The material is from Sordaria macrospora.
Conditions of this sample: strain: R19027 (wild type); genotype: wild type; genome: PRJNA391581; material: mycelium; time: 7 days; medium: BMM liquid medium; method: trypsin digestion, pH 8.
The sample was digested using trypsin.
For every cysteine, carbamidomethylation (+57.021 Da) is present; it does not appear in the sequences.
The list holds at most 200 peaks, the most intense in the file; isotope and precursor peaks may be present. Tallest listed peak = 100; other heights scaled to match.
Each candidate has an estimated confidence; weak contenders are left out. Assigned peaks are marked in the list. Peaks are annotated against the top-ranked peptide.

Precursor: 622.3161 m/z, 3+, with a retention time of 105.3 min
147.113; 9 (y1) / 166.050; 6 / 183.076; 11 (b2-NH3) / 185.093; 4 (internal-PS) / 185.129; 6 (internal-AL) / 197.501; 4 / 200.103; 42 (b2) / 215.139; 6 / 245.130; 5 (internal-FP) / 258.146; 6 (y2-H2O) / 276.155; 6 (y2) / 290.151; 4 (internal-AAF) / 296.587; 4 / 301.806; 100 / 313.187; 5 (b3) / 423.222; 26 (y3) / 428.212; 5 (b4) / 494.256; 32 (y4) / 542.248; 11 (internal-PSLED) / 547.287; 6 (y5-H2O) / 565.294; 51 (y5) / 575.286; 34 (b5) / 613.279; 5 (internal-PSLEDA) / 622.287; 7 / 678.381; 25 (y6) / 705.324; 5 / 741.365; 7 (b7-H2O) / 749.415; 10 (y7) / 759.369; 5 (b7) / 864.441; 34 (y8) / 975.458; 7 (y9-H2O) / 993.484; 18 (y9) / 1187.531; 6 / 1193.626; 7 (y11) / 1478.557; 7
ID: AQLDFPSLEDALAAFEK - 99%
Mods: none
Elemental formula: C85H129N19O28
Mass error: +0.5 ppm
Bond coverage: 15 of 16
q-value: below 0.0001
Stretches of unproven order: A1-Q2